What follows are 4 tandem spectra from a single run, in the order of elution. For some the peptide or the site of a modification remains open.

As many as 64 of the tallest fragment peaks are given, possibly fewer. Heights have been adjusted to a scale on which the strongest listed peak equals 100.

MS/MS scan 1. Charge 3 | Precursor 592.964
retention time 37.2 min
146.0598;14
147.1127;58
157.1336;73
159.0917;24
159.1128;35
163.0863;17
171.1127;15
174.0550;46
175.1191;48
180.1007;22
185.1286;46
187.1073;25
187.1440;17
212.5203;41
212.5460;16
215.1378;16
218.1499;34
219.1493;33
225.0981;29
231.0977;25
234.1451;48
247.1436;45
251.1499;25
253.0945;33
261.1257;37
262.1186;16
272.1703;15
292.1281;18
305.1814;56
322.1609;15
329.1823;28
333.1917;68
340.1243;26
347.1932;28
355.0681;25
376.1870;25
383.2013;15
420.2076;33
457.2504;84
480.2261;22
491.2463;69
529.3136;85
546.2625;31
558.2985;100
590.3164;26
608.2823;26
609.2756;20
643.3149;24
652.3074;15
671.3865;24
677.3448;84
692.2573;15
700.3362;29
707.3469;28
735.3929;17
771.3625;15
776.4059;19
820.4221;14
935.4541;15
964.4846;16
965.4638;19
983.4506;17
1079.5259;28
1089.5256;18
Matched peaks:
m/z 147.1127: y1 +K
m/z 234.1451: y2 +S
m/z 305.1814: y3 +A
m/z 420.2076: y4 +D
m/z 491.2463: y5 +A
m/z 590.3164: y6 +V
m/z 677.3448: y7 +S
m/z 776.4059: y8 +V
m/z 964.4846: y10 +ST
m/z 1079.5259: y11 +D
m/z 652.3074: y13²⁺ +SH
m/z 185.1286: b2 +LA
m/z 983.4506: b9-H2O
m/z 157.1336: a2
m/z 340.1243: SHD internal
m/z 159.0917: W immonium
Plausible peptides:
#1 LAW[+3.9949]VSHDSTVSVADASK (confidence 85%)
#2 none of these (confidence 15%)

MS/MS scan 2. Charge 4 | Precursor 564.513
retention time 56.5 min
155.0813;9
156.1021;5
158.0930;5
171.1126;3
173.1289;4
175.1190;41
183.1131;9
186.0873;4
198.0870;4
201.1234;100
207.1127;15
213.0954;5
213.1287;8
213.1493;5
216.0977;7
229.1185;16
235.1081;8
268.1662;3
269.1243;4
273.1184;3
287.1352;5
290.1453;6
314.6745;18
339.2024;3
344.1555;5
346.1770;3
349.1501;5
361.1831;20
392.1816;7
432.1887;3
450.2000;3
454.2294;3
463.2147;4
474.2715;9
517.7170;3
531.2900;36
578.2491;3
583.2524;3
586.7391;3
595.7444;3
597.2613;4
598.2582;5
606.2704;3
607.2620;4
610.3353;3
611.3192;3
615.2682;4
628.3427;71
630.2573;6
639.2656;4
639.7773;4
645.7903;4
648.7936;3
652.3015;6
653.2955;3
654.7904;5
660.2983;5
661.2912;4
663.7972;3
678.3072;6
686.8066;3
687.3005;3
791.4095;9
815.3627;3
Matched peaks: nothing assigned
Plausible peptides: not identified

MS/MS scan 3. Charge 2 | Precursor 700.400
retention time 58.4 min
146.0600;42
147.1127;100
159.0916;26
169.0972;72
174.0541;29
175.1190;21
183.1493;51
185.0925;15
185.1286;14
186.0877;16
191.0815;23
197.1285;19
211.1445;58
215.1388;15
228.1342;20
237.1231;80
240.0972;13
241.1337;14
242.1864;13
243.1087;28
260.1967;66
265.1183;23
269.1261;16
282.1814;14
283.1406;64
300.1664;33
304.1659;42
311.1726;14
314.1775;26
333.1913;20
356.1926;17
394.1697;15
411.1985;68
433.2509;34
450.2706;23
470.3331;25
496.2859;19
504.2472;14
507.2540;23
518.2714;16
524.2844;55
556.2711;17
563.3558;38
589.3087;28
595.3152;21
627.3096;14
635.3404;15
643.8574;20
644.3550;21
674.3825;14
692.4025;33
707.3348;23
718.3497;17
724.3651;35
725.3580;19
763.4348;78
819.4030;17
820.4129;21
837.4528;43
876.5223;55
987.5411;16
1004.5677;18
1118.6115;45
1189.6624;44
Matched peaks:
m/z 147.1127: y1 +K
m/z 260.1967: y2 +L
m/z 450.2706: y3 +W[+3.9949]
m/z 563.3558: y4 +L
m/z 692.4025: y5 +E
m/z 763.4348: y6 +A
m/z 876.5223: y7 +L
m/z 1004.5677: y8 +Q
m/z 1118.6115: y9 +N
m/z 1189.6624: y10 +A
m/z 643.8574: y11²⁺ +P
m/z 211.1445: b2 +IP
m/z 282.1814: b3 +A
m/z 524.2844: b5 +NQ
m/z 837.4528: b8 +LAE
m/z 242.1864: y2-H2O
m/z 433.2509: y3-NH3
m/z 674.3825: y5-H2O
m/z 987.5411: y8-NH3
m/z 635.3404: y11-NH3²⁺
m/z 507.2540: b5-NH3
m/z 820.4129: b8-NH3
m/z 183.1493: a2
m/z 496.2859: a5
m/z 169.0972: PA internal
m/z 185.1286: LA internal
m/z 186.0877: AN internal
m/z 243.1087: NQ internal
m/z 283.1406: PAN internal
m/z 304.1659: LW[+3.9949] internal
m/z 356.1926: NQL internal
m/z 411.1985: PANQ internal
m/z 504.2472: AELW[+3.9949] internal
m/z 159.0916: W immonium
m/z 644.3550: y11²⁺+i
Plausible peptides:
#1 IPANQLAELW[+3.9949]LK (confidence 90%)

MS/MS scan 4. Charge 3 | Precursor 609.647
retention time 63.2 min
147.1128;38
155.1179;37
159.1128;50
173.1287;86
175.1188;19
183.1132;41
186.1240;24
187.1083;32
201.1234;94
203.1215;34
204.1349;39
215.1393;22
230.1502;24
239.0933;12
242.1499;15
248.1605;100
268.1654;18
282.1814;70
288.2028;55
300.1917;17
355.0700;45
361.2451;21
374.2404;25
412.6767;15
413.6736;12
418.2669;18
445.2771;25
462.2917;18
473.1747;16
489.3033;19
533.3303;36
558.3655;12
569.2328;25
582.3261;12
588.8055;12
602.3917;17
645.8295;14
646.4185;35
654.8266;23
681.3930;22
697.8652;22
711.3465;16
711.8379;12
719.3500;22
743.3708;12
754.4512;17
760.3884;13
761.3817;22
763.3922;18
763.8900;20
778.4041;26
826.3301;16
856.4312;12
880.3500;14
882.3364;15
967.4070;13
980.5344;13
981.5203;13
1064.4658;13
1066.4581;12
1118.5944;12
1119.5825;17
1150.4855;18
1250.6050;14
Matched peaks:
m/z 147.1128: y1 +K
m/z 248.1605: y2 +T
m/z 361.2451: y3 +I
m/z 462.2917: y4 +T
m/z 533.3303: y5 +A
m/z 646.4185: y6 +L
m/z 201.1234: b2 +IS
m/z 300.1917: b3 +V
m/z 826.3301: b8
m/z 230.1502: y2-H2O
m/z 183.1132: b2-H2O
m/z 282.1814: b3-H2O
m/z 880.3500: b9-NH3
m/z 173.1287: a2
Plausible peptides:
#1 ISVMGGEQAANVLATITK with an aluminium ion in place of three protons (+23.958 Da) (unlocalised) (confidence 90%)

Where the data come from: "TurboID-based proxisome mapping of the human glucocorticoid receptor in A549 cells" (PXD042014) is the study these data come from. The sample material stems from Homo sapiens. Sample details: strain: A549; material: cells; extract: streptavidin pull-down of biotinylated proteins. Cleavage enzyme: trypsin. The instrument in this experiment was Q Exactive HF; ions were fragmented by HCD.